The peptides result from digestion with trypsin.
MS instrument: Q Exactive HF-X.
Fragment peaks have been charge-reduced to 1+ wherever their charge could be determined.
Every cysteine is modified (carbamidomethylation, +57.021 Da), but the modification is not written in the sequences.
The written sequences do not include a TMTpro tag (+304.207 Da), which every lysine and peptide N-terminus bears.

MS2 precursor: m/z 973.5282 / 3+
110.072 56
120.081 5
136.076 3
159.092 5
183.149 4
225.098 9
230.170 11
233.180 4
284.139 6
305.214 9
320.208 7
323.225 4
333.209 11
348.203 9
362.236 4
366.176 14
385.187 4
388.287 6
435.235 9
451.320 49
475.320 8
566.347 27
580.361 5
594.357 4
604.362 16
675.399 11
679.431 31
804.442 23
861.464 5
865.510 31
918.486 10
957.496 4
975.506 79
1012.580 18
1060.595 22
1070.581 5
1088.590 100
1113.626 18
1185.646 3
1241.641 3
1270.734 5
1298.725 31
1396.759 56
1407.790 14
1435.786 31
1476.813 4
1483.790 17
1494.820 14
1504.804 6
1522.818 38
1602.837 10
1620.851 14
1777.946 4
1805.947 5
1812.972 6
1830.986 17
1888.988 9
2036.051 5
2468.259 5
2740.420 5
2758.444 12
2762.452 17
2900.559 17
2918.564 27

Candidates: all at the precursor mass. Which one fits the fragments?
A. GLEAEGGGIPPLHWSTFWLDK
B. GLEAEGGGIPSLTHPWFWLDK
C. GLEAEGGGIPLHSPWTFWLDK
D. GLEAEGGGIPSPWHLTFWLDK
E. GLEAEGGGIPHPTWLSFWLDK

GLEAEGGGIPLHSPWTFWLDK, candidate C. Matched b and y ions per candidate: 19 for A, 17 for B, 25 for C, 19 for D and 17 for E.

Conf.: 99%
Fragment ions: 451.32 y1, 566.35 y2, 679.43 y3, 865.51 y4, 1012.58 y5, 1113.63 y6, 1396.76 y8, 1483.79 y9, 1620.85 y10, 1830.99 y12, 362.24 b1, 475.32 b2, 604.36 b3, 675.40 b4, 804.44 b5, 861.46 b6, 918.49 b7, 975.51 b8, 1088.59 b9, 1185.65 b10, 1298.73 b11, 1435.79 b12, 1522.82 b13, 1805.95 b15, 2468.26 b20, 1602.84 y10-H2O, 1812.97 y12-H2O, 957.50 b8-H2O, 1070.58 b9-H2O, 1504.80 b13-H2O, 1888.99 b16-H2O, 2036.05 b17-H2O, 1060.60 a9, 1270.73 a11, 1407.79 a12, 1494.82 a13, 1777.95 a15, 2918.56 parent, 225.10 internal HS, 284.14 internal PW, 348.20 internal PLH, 385.19 internal PWT, 435.24 internal PLHS, 110.07 imm(H), 120.08 imm(F), 159.09 imm(W), 305.21 whole tag